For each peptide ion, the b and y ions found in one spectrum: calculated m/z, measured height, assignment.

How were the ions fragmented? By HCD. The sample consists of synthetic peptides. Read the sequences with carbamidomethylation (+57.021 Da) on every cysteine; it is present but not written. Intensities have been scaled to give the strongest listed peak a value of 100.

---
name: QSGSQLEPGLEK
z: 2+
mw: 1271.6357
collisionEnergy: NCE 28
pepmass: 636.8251
mz: [543.314, 672.356, 785.440, 216.098, 1057.552, 276.155, 360.151, 147.113, 913.499, 1144.584, 446.261, 730.337, 273.119, 1000.531, 389.239, 601.294, 457.253, 488.210, 1126.537, 572.796, 500.769, 997.495, 884.411, 529.280, 827.389]
intensity: [100, 27, 25, 14, 13, 10, 8, 7, 6, 5, 4, 4, 4, 4, 2, 2, 2, 2, 1, 1, 1, 1, 1, 1, 1]
label: ["y_5", "y_6", "y_7", "b_2", "y_10", "y_2", "b_4", "y_1", "y_8", "y_11", "y_4", "b_7", "b_3", "y_9", "y_3", "b_6", "y_8^2+", "b_5", "b_11", "y_11^2+", "y_9^2+", "b_10", "b_9", "y_10^2+", "b_8"]

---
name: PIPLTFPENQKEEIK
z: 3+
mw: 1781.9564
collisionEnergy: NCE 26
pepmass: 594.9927
mz: [786.917, 211.144, 681.849, 557.791, 1114.574, 738.391, 260.197, 631.325, 147.113, 518.282, 1362.690, 762.391, 1261.642, 888.479, 389.239, 308.197, 444.743, 421.281]
intensity: [100, 32, 14, 7, 7, 5, 4, 4, 3, 1, 1, 1, 1, 1, 1, 1, 1, 1]
label: ["y_13^2+", "b_2", "y_11^2+", "y_9^2+", "y_9", "y_12^2+", "y_2", "y_10^2+", "y_1", "y_4", "y_11", "b_13^2+", "y_10", "y_7", "y_3", "b_3", "y_7^2+", "b_4"]

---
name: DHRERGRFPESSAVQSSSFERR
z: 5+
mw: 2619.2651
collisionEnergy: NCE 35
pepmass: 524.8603
mz: [166.114, 498.746, 175.119, 434.717, 548.281, 509.247, 542.269, 670.831, 583.799, 391.201, 627.315, 485.568, 347.685, 331.220, 427.546, 763.366, 447.557, 584.956, 389.535, 418.546, 304.169, 253.093, 783.879, 303.158, 576.294, 456.557, 365.856, 694.363, 812.901, 454.234, 607.331, 764.025, 642.985, 230.635, 352.181, 735.353, 781.395, 613.966, 384.532, 727.848, 868.427, 522.922, 127.050, 205.101]
intensity: [100, 100, 68, 65, 48, 47, 26, 24, 20, 14, 13, 13, 13, 13, 12, 11, 9, 9, 8, 8, 8, 6, 5, 5, 4, 4, 4, 4, 3, 3, 3, 3, 3, 3, 2, 2, 2, 2, 2, 2, 2, 2, 1, 1]
label: ["y_2^2+", "y_8^2+", "y_1", "y_7^2+", "y_9^2+", "b_13^3+", "b_14^3+", "y_12^2+", "y_10^2+", "y_6^2+", "y_11^2+", "b_12^3+", "y_5^2+", "y_2", "b_10^3+", "b_13^2+", "y_12^3+", "b_15^3+", "y_10^3+", "y_11^3+", "y_4^2+", "b_2", "y_14^2+", "b_7^3+", "b_9^2+", "b_11^3+", "y_9^3+", "y_5", "b_14^2+", "b_7^2+", "y_4", "b_20^3+", "y_17^3+", "y_3^2+", "b_8^3+", "y_13^2+", "y_6", "b_16^3+", "b_9^3+", "b_12^2+", "y_7", "y_14^3+", "b_2^2+", "b_3^2+"]

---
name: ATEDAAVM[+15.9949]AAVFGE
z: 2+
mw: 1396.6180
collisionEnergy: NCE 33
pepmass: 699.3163
mz: [205.082, 148.060, 352.150, 876.377, 947.414, 559.236, 805.340, 658.304, 488.199, 451.219, 173.092, 1046.482, 417.162, 522.256]
intensity: [100, 99, 73, 37, 29, 23, 22, 21, 13, 12, 11, 11, 8, 6]
label: ["y_2", "y_1", "y_3", "b_9", "b_10", "b_6", "b_8", "b_7", "b_5", "y_4", "b_2", "b_11", "b_4", "y_5"]

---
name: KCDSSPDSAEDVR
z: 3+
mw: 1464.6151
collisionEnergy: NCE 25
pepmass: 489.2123
mz: [518.257, 578.224, 444.707, 274.187, 676.326, 589.294, 389.214, 790.304, 791.353, 439.171, 338.667, 295.151, 877.336, 395.655, 175.119, 491.192, 474.690, 888.406, 404.160, 948.373, 338.142, 289.133, 259.632, 488.223, 289.616, 539.211, 596.725, 675.277]
intensity: [100, 100, 76, 48, 47, 38, 32, 32, 22, 17, 16, 11, 11, 10, 8, 7, 5, 5, 4, 4, 3, 3, 2, 2, 1, 1, 1, 1]
label: ["y_4", "b_5", "y_8^2+", "y_2", "y_6", "y_5", "y_3", "b_7", "y_7", "b_8^2+", "y_6^2+", "y_5^2+", "b_8", "b_7^2+", "y_1", "b_4", "b_9^2+", "y_8", "b_3", "b_9", "b_6^2+", "b_2", "y_4^2+", "y_9^2+", "b_5^2+", "b_10^2+", "b_11^2+", "b_6"]

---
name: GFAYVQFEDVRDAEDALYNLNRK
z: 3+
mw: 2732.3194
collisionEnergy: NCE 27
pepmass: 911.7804
mz: [1098.538, 1148.072, 1034.508, 276.134, 1229.604, 960.974, 205.097, 838.939, 439.198, 538.266, 1265.122, 896.453, 807.447, 1106.595, 147.113]
intensity: [100, 74, 53, 53, 40, 29, 29, 26, 24, 18, 18, 16, 11, 10, 7]
label: ["y_18^2+", "y_19^2+", "y_17^2+", "b_3", "y_20^2+", "y_16^2+", "b_2", "y_14^2+", "b_4", "b_5", "y_21^2+", "y_15^2+", "y_6", "y_9", "y_1"]

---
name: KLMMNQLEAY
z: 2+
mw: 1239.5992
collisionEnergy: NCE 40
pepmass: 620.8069
mz: [182.081, 253.118, 746.369, 373.227, 504.267, 618.310, 859.453, 309.659, 988.495, 242.186, 373.688, 1059.533]
intensity: [100, 26, 20, 13, 10, 9, 7, 5, 4, 4, 3, 1]
label: ["y_1", "y_2", "b_6", "b_3", "b_4", "b_5", "b_7", "b_5^2+", "b_8", "b_2", "b_6^2+", "b_9"]

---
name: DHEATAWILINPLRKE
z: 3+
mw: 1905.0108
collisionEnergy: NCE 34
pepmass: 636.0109
mz: [756.436, 642.393, 811.337, 869.520, 924.421, 625.258, 982.604, 253.093, 1037.505, 406.172, 321.700, 382.136, 462.714, 378.722, 453.173, 148.060, 554.221, 1095.688, 435.264, 491.806, 827.470, 545.341, 432.257, 276.155, 762.948, 519.256, 548.348, 641.388]
intensity: [100, 97, 80, 68, 53, 46, 44, 31, 19, 18, 17, 17, 14, 12, 11, 9, 8, 8, 7, 6, 6, 5, 5, 4, 4, 4, 2, 1]
label: ["y_6", "y_5", "b_7", "y_7", "b_8", "b_6", "y_8", "b_2", "b_9", "b_7^2+", "y_5^2+", "b_3", "b_8^2+", "y_6^2+", "b_4", "y_1", "b_5", "y_9", "y_7^2+", "y_8^2+", "y_14^2+", "y_4", "y_3", "y_2", "y_13^2+", "b_9^2+", "y_9^2+", "y_10^2+"]

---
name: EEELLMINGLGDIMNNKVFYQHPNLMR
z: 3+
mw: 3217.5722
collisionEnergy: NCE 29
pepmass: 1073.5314
mz: [1237.625, 1303.145, 388.135, 1181.083, 501.219, 952.985, 614.303, 175.119, 1359.688, 630.339, 767.398, 1124.062, 745.344, 259.092, 1304.657, 896.443]
intensity: [100, 90, 74, 71, 62, 55, 40, 37, 37, 36, 35, 30, 28, 28, 28, 17]
label: ["y_21^2+", "y_22^2+", "b_3", "y_20^2+", "b_4", "y_15^2+", "b_5", "y_1", "y_23^2+", "y_5", "y_6", "y_19^2+", "b_6", "b_2", "y_10", "y_14^2+"]

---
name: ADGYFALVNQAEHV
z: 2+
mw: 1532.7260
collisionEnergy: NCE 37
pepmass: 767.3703
mz: [255.145, 244.093, 697.326, 187.071, 796.395, 455.225, 384.188, 980.516, 909.479, 1127.584, 407.156, 554.225, 583.283, 625.262]
intensity: [100, 53, 37, 30, 26, 24, 21, 20, 18, 13, 9, 7, 7, 3]
label: ["y_2", "b_3", "y_6", "b_2", "y_7", "y_4", "y_3", "y_9", "y_8", "y_10", "b_4", "b_5", "y_5", "b_6"]

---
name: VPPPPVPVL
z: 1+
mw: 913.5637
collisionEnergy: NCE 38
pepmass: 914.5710
mz: [621.397, 391.234, 294.181, 197.128, 718.450, 328.223, 815.503, 488.287, 524.344, 587.355, 231.170, 427.292, 684.408]
intensity: [100, 73, 70, 53, 42, 42, 33, 28, 6, 6, 3, 3, 3]
label: ["y_6", "b_4", "b_3", "b_2", "y_7", "y_3", "y_8", "b_5", "y_5", "b_6", "y_2", "y_4", "b_7"]

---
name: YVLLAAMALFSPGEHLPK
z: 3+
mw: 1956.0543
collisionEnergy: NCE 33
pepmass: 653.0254
mz: [263.139, 777.425, 1011.526, 864.457, 244.166, 1124.610, 376.223, 147.113, 389.216, 1195.647, 833.459, 1326.688, 494.309, 762.422, 680.373]
intensity: [100, 84, 71, 58, 53, 32, 29, 26, 24, 24, 18, 14, 11, 10, 9]
label: ["b_2", "y_7", "y_9", "y_8", "y_2", "y_10", "b_3", "y_1", "y_7^2+", "y_11", "b_8", "y_12", "y_4", "b_7", "y_6"]

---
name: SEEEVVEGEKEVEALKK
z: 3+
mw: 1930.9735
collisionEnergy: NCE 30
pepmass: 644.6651
mz: [858.457, 217.082, 793.935, 679.880, 729.414, 630.346, 565.824, 346.124, 475.167, 147.113, 275.208, 1130.642, 459.329, 922.978, 1259.684, 574.235, 816.483, 588.372, 388.292, 687.440, 944.578, 472.792, 802.346, 1358.753, 673.304]
intensity: [100, 51, 38, 37, 32, 15, 11, 9, 8, 6, 6, 4, 4, 4, 4, 4, 4, 3, 2, 2, 2, 2, 1, 1, 1]
label: ["y_15^2+", "b_2", "y_14^2+", "y_12^2+", "y_13^2+", "y_11^2+", "y_10^2+", "b_3", "b_4", "y_1", "y_2", "y_10", "y_4", "y_16^2+", "y_11", "b_5", "y_7", "y_5", "y_3", "y_6", "y_8", "y_8^2+", "b_7", "y_12", "b_6"]